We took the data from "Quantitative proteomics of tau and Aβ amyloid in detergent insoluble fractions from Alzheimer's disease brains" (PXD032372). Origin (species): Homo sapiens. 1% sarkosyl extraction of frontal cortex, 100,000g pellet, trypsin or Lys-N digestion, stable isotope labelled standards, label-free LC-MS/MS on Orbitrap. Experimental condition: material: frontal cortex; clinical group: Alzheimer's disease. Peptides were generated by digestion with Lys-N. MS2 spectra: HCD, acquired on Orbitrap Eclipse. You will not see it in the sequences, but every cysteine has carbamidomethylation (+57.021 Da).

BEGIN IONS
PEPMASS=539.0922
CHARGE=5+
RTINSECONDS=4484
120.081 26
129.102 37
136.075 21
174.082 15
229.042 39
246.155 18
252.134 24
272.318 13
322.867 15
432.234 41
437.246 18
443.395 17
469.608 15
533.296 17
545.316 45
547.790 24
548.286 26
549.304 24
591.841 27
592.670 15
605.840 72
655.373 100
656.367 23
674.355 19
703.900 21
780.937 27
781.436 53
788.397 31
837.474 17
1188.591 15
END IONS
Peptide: KIVHDYRQGIVPPGLTENELWRA
Assignment confidence: very high, 99%
PTMs: none
Mass error: -1.7 ppm
Intensity explained: 60%
Cleavages seen: 12 of 22
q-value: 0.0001
Fragment assignments:
136.08 Y immonium
246.16 y2
252.13 int. PPG
432.23 y3
437.25 b11³⁺
469.61 b12³⁺
545.32 y4
549.30 b9²⁺
605.84 b10²⁺
655.37 b11²⁺
674.36 y5
703.90 b12²⁺
780.94 b14²⁺
788.40 y6
837.47 b15²⁺
1188.59 y10